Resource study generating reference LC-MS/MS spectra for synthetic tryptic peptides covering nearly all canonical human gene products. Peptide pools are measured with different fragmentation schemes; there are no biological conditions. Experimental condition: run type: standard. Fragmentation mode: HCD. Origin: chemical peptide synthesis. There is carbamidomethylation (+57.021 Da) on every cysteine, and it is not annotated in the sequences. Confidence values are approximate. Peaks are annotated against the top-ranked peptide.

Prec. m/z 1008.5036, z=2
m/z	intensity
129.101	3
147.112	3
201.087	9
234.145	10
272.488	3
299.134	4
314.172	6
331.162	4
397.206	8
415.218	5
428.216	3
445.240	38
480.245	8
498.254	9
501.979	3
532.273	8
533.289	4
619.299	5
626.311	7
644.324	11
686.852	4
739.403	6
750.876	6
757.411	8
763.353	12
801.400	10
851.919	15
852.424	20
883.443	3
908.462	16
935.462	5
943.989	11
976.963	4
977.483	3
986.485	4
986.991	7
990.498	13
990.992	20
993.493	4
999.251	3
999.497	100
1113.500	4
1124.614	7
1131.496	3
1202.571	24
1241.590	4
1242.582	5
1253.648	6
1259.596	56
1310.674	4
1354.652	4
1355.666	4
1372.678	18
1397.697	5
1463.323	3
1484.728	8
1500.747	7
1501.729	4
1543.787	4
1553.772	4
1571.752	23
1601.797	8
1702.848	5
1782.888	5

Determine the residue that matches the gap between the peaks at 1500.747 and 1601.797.
gap=101.050; residue=threonine (T); residue mass=101.048

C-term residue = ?
K, that is, lysine.

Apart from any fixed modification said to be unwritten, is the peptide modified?
No, nothing to report.

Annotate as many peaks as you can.
147.112,y1
234.145,y2
445.240,y4
532.273,y5
619.299,y6
763.353,y8
1202.571,y12
1259.596,y13
1372.678,y14
686.852,y14++
1500.747,y15
750.876,y15++
1601.797,y16
801.400,y16++
1702.848,y17
851.919,y17++
908.462,y18++
943.989,y19++
201.087,b2
314.172,b3
415.218,b4
644.324,b6
757.411,b7
1124.614,b11
1253.648,b12
1310.674,b13
1397.697,b14
1484.728,b15
1571.752,b16
1782.888,b18
935.462,b19++
129.101,y1-H2O
331.162,y3-NH3
428.216,y4-NH3
1241.590,y13-H2O
1242.582,y13-NH3
1354.652,y14-H2O
1355.666,y14-NH3
397.206,b4-H2O
498.254,b5-H2O
626.311,b6-H2O
739.403,b7-H2O
1553.772,b16-H2O
999.497,precursor-H2O++
299.134,internal SPN
852.424,y17++ M+1

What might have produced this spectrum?
EALTTQLGPGREGSSSPNSK - almost certain

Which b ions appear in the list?
b2, b3, b4, b6, b7, b11, b12, b13, b14, b15, b16, b18 and b19.

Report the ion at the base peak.
The ion precursor-H2O++ accounts for m/z 999.497: the whole peptide after loss of water.

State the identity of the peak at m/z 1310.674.
Peak m/z 1310.674 -> b13: the first 13 residues (EALTTQLGPGREG), charge 1+.